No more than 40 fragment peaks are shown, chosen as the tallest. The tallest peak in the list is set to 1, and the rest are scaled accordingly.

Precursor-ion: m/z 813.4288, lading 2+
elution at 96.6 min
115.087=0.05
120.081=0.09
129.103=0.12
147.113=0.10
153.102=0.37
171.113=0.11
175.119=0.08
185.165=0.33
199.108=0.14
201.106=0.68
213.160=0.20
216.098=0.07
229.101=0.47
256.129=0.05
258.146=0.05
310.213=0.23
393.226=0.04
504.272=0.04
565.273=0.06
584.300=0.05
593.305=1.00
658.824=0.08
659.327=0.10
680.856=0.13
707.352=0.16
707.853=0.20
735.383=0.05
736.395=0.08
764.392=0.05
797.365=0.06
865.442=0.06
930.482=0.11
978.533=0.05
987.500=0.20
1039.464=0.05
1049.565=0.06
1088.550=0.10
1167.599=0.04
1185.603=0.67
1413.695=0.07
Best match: VLPMPTGPSLEDIEK
Probability correct: 99%
Close rivals: none
Modifications: none | Molecular formula: C72H120N16O24S | Precursor mass error: +3.0 ppm | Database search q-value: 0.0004 | Neutral mass: 1624.843 Da | Order not fixed by the main ion series: V1-L2, P8-E11, D12-E14
Annotation: 147.113 = y1, 504.272 = y4, 930.482 = y8, 987.500 = y9, 1088.550 = y10, 1185.603 = y11, 593.305 = y11++, 658.824 = y12++, 1413.695 = y13, 707.352 = y13++, 213.160 = b2, 310.213 = b3, 129.103 = y1-H2O, 258.146 = y2-H2O, 1167.599 = y11-H2O, 584.300 = y11-H2O++, 185.165 = a2, 171.113 = int(PT-CO), 199.108 = int(PT), 201.106 = int(PM-CO), 229.101 = int(PM), 256.129 = int(PTG), 659.327 = y12++ isotope, 707.853 = y13++ isotope
Probably mixed in: LTLGQINNPESAC(cam)GSC(cam)GLGDAFR [z=3] - 175.119 = y1, 393.226 = y3, 565.273 = y5, 735.383 = y7, 1039.464 = y10

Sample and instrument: Organism of origin: Marchantia polymorpha. Proteins were proteolysed with trypsin. Instrument: Q Exactive (fragmentation by HCD).